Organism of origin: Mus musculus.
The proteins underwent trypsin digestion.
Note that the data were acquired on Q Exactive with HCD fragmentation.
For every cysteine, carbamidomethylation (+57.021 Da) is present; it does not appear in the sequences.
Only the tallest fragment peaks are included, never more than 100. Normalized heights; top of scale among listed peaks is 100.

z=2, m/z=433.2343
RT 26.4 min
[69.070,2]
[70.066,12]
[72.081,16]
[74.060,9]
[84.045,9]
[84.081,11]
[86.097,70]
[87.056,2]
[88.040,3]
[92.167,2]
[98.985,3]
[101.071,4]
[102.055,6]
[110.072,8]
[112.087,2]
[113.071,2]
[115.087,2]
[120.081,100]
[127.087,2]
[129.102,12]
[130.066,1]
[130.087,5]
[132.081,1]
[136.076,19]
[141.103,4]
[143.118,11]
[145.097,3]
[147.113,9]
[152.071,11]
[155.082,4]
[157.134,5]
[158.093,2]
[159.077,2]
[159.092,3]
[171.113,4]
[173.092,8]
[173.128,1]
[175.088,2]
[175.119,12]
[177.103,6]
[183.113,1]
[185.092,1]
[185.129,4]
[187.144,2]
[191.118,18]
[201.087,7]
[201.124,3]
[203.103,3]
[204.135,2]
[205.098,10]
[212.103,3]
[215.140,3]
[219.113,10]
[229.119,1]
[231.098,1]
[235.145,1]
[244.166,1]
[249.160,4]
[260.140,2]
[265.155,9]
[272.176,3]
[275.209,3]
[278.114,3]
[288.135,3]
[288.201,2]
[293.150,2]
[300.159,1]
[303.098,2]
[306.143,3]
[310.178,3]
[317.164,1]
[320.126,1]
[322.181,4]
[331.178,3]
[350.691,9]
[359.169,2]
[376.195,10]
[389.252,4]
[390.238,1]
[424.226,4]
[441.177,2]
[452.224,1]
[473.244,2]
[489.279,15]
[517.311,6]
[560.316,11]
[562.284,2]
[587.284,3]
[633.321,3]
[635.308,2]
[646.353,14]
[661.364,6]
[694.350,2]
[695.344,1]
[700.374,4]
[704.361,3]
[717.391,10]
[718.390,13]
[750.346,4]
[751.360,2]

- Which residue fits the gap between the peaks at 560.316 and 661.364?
  Observed difference: 101.048. Matching residue: threonine (T). Residue mass: 101.048.

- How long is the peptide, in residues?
  8 residues long.

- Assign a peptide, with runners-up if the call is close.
    FGTALSNR: 99%

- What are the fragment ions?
  y1 +R	175.119
y3 +SN	376.195
y4 +L	489.279
y5 +A	560.316
y6 +T	661.364
y7 +G	718.390
b2 +FG	205.098
b3 +T	306.143
y1-NH3	158.093
y6-H2O 2+	322.181
y7-H2O	700.374
y7-H2O 2+	350.691
b3-H2O	288.135
b4-H2O	359.169
a2	177.103
parent-H2O 2+	424.226
internal-TA-CO	145.097
internal-TA-H2O	155.082
internal-AL-CO	157.134
internal-GT	159.077
internal-TA	173.092
internal-LS-CO	173.128
internal-LS-H2O	183.113
internal-AL	185.129
internal-LS	201.124
imm(T)	74.060
imm(L/I)	86.097
imm(N)	87.056
imm(R-NH3)	112.087
imm(F)	120.081